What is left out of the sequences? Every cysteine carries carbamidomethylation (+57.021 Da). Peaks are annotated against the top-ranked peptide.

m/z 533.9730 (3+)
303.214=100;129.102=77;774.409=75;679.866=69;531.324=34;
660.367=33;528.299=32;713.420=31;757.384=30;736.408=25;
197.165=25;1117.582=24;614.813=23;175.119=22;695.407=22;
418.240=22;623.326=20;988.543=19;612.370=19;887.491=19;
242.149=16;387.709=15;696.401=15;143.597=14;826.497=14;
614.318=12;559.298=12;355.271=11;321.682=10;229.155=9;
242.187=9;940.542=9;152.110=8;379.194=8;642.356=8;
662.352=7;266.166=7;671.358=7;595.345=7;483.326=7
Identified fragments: y1 +R at 175.119, y2 +K at 303.214, y2++ at 152.110, y3 +D at 418.240, y4 +L at 531.324, y4++ at 266.166, y5 +E at 660.367, y6 +N at 774.409, y6++ at 387.709, y7 +L at 887.491, y8 +T at 988.543, y9 +E at 1117.582, y9++ at 559.298, y10++ +Q at 623.326, y11++ +L at 679.866, y12++ +I at 736.408, b2 +KI at 242.187, b3 +L at 355.271, b4 +Q at 483.326, b5 +E at 612.370, b6 +T at 713.420, b7 +L at 826.497, b8 +N at 940.542, y2-NH3++ at 143.597, y5-H2O at 642.356, y5-H2O++ at 321.682, y6-NH3 at 757.384, y6-NH3++ at 379.194, y10-H2O++ at 614.318, y10-NH3++ at 614.813, y11-NH3++ at 671.358, b5-NH3 at 595.345, b6-H2O at 695.407, b6-NH3 at 696.401, p-NH3+++ at 528.299, int(LQ) at 242.149
Best match: KILQETLNELDKR
How sure: 0.99
Mods: none
Formula: C69H122N20O23
Monoisotopic mass: 1598.8992 Da
Precursor mass error: -1.2 ppm
Matched intensity: 87%
Precursor neutral mass: 1598.897 Da

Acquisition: The sample material stems from Homo sapiens. Fragmentation was done with HCD.